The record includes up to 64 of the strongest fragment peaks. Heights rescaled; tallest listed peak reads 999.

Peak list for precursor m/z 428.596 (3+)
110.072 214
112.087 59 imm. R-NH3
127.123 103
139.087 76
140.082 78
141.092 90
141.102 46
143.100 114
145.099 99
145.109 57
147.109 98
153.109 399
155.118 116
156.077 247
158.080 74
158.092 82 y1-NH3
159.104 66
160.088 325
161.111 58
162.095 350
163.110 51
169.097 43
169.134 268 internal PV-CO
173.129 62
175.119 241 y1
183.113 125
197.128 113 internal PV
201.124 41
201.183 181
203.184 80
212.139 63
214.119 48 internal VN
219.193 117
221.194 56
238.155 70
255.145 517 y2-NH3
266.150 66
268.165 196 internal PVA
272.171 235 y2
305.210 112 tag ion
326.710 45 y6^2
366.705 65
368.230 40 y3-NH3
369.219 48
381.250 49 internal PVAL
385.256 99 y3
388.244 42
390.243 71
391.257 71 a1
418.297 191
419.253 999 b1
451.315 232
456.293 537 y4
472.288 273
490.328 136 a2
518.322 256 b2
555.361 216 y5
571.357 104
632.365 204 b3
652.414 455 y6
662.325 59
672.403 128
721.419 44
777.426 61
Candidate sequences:
  (itraq8)-NVNPVALPR - 99%
Mods: an iTRAQ 8-plex tag on the N-terminus
Elemental formula: C50[13C]7H98N17[15N]O15
Calculated mass: 1282.7664 Da
Matched intensity: 50%
Backbone bonds with an ion: 8 of 8
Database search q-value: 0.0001
Organism: Homo sapiens
Neutral mass: 1282.766 Da
Residues the ladder does not order: none

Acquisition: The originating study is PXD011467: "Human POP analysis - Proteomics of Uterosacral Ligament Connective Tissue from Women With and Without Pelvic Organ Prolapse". Species: Homo sapiens. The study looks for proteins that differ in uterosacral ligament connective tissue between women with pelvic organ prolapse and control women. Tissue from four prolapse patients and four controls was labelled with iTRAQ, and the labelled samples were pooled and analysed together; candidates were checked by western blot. Experimental condition: material: uterosacral ligament connective tissue. Peptides were generated by digestion with trypsin. Measurements were performed with Q Exactive as the instrument.